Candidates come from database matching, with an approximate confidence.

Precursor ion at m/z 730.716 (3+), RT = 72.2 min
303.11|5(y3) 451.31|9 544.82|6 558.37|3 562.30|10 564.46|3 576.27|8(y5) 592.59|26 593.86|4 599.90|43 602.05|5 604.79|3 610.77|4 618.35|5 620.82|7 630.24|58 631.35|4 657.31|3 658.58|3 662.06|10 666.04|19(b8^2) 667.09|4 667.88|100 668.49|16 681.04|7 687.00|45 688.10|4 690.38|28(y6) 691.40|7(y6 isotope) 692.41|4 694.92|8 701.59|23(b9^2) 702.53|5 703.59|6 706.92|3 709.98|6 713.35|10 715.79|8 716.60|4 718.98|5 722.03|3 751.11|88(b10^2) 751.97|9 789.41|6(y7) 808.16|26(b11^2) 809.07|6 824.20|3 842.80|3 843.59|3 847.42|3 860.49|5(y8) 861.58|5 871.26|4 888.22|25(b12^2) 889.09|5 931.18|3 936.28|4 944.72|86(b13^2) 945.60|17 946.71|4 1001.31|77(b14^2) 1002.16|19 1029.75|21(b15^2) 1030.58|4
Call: (tmtpro)-LINYHQEQAVNC(cam)LLGN (confidence 99%)
Mods: a TMTpro tag on the N-terminus and carbamidomethylation on C12
Elemental formula: C89[13C]7H153N25[15N]2O29S
Theoretical neutral mass: 2189.1224 Da
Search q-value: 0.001
Source protein: Glycogen debranching enzyme (AGL, P35573)
Position in protein: 388-403
Organism: Homo sapiens
Precursor neutral mass: 2189.126 Da
Cleavage: one end was not made by the enzyme
Residues whose order the peaks leave open: L1-Q8

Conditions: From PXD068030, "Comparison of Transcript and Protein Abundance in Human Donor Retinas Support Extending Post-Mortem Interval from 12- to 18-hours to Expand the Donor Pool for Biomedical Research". Organism: Homo sapiens. The digest was prepared with trypsin. The peptide ions were fragmented by CID; the mass spectrometer was Orbitrap Eclipse. Fragment m/z values are accurate only to about 0.5.